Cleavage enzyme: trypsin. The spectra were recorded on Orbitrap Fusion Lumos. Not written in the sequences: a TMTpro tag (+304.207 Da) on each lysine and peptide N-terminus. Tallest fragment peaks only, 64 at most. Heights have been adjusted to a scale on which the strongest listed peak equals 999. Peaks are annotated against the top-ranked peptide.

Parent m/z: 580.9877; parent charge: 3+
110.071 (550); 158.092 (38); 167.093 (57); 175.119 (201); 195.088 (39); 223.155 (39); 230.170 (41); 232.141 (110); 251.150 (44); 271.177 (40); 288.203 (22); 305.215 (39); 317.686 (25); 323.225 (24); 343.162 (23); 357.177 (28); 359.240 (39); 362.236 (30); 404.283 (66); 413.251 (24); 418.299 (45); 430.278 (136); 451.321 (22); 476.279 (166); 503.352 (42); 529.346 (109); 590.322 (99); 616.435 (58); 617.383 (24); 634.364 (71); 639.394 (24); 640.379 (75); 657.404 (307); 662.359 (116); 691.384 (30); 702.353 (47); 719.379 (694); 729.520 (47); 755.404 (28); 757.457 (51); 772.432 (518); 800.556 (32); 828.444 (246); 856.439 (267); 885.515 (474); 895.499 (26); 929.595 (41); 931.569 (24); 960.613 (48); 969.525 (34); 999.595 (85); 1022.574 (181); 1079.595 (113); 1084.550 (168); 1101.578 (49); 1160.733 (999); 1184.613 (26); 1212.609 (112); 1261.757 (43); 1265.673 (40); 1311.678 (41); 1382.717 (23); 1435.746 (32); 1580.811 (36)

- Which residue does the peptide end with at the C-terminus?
  It is arginine (R).

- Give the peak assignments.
  y(1)+ (175.119), y(2)+ (288.203), y(3)+ (359.240), y(4)+ (430.278), y(5)+ (529.346), y(6)+ (657.404), y(7)+ (772.432), y(8)+ (885.515), y(9)+ (1022.574), y(10)+ (1079.595), y(11)+ (1265.673), b(1)+ (362.236), b(2)+ (476.279), b(3)+ (662.359), b(4)+ (719.379), b(5)+ (856.439), b(6)+ (969.525), b(7)+ (1084.550), b(8)+ (1212.609), b(9)+ (1311.678), b(10)+ (1382.717), y(1)-NH3+ (158.092), y(2)-NH3+ (271.177), y(4)-NH3+ (413.251), y(6)-NH3+ (640.379), y(7)-NH3+ (755.404), b(4)-NH3+ (702.353), b(11)-H2O+ (1435.746), a(3)+ (634.364), a(4)+ (691.384), a(5)+ (828.444), a(8)+ (1184.613), internal GH-CO (167.093), internal GH (195.088), internal HL-CO (223.155), internal HL (251.150), internal DQV (343.162), internal LDQ (357.177), Imm-H (110.071), tag ion (305.215)

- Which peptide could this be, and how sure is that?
  GNWGHLDQVAALR, near certain